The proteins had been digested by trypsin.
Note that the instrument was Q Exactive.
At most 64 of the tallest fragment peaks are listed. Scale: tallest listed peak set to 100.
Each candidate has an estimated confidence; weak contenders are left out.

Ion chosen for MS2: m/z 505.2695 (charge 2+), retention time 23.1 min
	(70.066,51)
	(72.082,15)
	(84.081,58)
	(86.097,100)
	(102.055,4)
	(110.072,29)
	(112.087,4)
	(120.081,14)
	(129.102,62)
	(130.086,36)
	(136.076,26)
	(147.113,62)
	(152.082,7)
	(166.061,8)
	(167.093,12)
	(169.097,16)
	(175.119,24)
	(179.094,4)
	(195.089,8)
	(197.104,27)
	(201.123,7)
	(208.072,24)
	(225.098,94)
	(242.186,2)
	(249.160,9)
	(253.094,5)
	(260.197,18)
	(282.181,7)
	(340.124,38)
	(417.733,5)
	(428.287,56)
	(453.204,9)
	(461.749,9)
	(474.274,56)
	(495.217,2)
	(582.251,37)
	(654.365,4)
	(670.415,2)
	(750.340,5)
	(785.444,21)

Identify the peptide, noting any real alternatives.
SHDIEPALK
Conf.: 99%
Competing matches: nothing close

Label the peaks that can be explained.
mz,ion
70.066,Imm-P
84.081,Imm-K-NH3
86.097,Imm-L/I
102.055,Imm-E
110.072,Imm-H
129.102,y1-H2O
130.086,y1-NH3
147.113,y1
169.097,int PA
197.104,a2
225.098,b2
242.186,y2-H2O
253.094,int HD
260.197,y2
282.181,int PAL
340.124,b3
428.287,y4
453.204,b4
461.749,y8^2
495.217,int HDIE
582.251,b5
670.415,y6
750.340,b7
785.444,y7

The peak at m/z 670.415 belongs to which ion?
The ion y6 accounts for m/z 670.415: the last 6 residues (IEPALK), charge 1+.

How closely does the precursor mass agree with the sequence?
Against the calculated m/z of 505.2693, the error is +0.4 ppm.

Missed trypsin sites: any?
None.

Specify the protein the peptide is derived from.
H(+)-exporting diphosphatase (LMXM_30_1220, E9B1S0), residues 395 to 403.